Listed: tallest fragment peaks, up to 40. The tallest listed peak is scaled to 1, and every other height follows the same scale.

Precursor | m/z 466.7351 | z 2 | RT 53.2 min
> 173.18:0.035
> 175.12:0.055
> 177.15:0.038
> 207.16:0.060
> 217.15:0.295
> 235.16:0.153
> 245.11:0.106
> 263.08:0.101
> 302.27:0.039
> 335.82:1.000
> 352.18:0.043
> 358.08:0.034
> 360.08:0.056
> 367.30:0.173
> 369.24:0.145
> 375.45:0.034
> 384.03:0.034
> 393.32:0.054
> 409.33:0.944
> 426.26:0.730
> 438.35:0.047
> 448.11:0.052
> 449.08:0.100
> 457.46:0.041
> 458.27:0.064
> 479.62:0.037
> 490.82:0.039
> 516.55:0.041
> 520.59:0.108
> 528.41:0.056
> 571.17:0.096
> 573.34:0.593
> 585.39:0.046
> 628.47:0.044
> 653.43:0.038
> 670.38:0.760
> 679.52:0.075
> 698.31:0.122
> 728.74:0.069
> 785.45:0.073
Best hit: FDPFGPPR - firm
PTMs: none
Precursor error: +0.5 ppm
Share of listed intensity explained: 59%
Order not shown by the fragments: none
Identified fragments: 335.82 [y6^2]; 670.38 [y6]; 426.26 [y4]; 573.34 [y5]; 235.16 [a2]; 369.24 [y3]; 245.11 [b2-H2O]; 263.08 [b2]; 785.45 [y7]; 360.08 [b3]; 175.12 [y1]; 393.32 [y7^2]; 352.18 [y3-NH3]; 653.43 [y6-NH3]

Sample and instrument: Sample from Pogona vitticeps. Digestion of the proteins employed trypsin. The measurements were made on Orbitrap Fusion Lumos. Fragment tolerance: 0.5 m/z.